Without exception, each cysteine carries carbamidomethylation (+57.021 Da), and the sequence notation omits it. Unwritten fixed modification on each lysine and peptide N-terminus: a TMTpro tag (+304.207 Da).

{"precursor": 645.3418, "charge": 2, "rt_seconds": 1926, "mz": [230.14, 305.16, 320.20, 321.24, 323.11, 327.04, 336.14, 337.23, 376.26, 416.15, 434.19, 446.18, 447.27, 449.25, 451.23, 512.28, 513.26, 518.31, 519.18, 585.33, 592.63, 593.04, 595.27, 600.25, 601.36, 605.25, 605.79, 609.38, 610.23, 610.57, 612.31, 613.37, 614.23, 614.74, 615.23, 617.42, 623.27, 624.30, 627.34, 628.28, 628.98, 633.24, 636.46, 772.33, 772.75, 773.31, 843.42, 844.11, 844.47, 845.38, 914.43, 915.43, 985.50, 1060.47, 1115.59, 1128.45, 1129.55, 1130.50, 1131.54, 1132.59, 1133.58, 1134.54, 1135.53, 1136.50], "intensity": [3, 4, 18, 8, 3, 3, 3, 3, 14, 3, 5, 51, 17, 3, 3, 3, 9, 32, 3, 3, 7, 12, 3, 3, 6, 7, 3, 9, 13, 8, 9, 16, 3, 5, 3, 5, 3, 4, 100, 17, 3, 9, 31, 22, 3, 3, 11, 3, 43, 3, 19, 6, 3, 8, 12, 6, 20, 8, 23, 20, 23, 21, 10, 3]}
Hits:
* AAAPGGDAAER (0.99)
Molecular formula: C47[13C]7H89N15[15N]2O19
Monoisotopic mass: 1288.6696 Da
Share of listed intensity explained: 36%
Protein match: TolB protein (KY5_0227c, A0A291Q171)
Residues: 1054-1064
Residues whose order the peaks leave open: P4-D7, A9-E10
Peaks accounted for: {"446.18": "y4", "772.33": "y8", "843.42": "y9", "914.43": "y10", "376.26": "b1", "447.27": "b2", "518.31": "b3", "844.47": "b7", "915.43": "b8", "1115.59": "b10", "600.25": "y6-H2O", "636.46": "precursor-H2O++", "519.18": "b3 isotope", "845.38": "b7 isotope"}

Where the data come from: The sample originates from Streptomyces formicae. The protease here was trypsin. Acquired on Orbitrap Eclipse with CID. Fragments were measured at unit resolution, so match them within 0.5 m/z.